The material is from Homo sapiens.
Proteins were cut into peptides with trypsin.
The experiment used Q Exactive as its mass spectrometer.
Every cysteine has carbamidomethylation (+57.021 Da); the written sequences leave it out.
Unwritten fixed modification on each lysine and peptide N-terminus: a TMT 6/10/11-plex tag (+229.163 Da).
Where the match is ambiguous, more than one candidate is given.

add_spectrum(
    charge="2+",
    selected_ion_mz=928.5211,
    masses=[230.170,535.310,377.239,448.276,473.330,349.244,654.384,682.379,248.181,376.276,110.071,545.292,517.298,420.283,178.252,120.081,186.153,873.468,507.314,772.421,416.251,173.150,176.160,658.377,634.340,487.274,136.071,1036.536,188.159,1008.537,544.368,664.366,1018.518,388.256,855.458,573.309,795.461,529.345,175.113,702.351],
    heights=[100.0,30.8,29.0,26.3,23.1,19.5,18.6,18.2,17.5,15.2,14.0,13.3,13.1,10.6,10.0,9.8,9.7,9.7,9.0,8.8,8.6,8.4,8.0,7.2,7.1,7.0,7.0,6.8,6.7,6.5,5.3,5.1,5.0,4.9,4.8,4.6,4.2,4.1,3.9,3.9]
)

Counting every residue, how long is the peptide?
11 residues in total.

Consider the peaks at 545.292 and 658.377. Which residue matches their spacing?
Delta = 113.085; match: leucine or isoleucine (L/I) (residue mass 113.084).

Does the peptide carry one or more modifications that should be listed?
Modifications to report: none.

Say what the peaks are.
cleaved tag: 230.170
y(2): 473.330
y(1): 376.276
b(2): 545.292
a(2): 517.298
b(5): 873.468
b(4): 772.421
b(1): 416.251
b(3): 658.377
b(6): 1036.536
a(6): 1008.537
y(3): 544.368
b(6)-H2O: 1018.518
a(1): 388.256
b(5)-H2O: 855.458

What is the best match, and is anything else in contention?
  WELNTYLYAPK | very high, 99%

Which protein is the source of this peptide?
Protein O-GlcNAcase (OGA, O60502), residues 88 to 98.